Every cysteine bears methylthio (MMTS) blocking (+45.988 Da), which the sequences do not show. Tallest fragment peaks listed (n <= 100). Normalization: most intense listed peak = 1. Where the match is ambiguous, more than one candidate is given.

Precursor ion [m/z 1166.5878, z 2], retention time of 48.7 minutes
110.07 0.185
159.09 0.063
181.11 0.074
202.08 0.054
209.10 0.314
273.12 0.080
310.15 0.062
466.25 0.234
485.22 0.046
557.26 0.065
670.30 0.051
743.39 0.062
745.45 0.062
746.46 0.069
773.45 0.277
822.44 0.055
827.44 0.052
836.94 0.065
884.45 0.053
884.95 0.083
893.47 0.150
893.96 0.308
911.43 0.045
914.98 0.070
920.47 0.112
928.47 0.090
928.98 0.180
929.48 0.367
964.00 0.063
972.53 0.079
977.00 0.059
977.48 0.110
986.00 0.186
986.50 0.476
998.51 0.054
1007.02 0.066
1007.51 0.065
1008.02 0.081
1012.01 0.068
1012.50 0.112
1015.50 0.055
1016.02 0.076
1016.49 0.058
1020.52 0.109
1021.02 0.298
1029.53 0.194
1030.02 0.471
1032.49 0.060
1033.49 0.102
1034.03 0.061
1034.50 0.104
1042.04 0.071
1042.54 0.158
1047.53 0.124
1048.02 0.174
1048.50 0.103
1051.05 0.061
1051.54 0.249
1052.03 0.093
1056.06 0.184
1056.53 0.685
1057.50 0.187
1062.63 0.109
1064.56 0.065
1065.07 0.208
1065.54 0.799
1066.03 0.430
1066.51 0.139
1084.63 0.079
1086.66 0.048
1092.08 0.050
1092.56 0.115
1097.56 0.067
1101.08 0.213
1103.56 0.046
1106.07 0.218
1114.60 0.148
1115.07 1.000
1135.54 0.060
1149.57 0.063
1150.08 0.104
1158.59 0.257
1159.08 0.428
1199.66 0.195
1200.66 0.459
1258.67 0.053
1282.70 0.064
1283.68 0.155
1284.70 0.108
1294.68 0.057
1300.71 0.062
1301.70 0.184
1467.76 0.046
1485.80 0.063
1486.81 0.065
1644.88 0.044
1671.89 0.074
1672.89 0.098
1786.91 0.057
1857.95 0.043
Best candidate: HATRPPLPTLDTPSWNANSAVS
Estimated confidence: leaning
Other contenders: n/a
Measured neutral mass: 2331.161 Da
Fragment assignments: 110.07 [immonium H] | 159.09 [immonium W] | 181.11 [a2] | 209.10 [b2] | 310.15 [b3] | 466.25 [b4] | 745.45 [a7] | 773.45 [b7] | 884.45 [b16-NH3++] | 884.95 [b16-NH3++ 13C] | 928.47 [b17++] | 928.98 [b17++ 13C] | 929.48 [b17++ 13C2] | 977.00 [b18-NH3++] | 1012.01 [y19++] | 1032.49 [y10] | 1084.63 [b10] | 1199.66 [b11] | 1282.70 [b12-H2O] | 1283.68 [b12-NH3] | 1300.71 [b12] | 1467.76 [b14-NH3]

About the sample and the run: The material is from Saccharomyces cerevisiae. Sample conditions: material: mitochondria; method: Orbitrap Exploris 480, DDA positive mode. Protease for the digest: trypsin.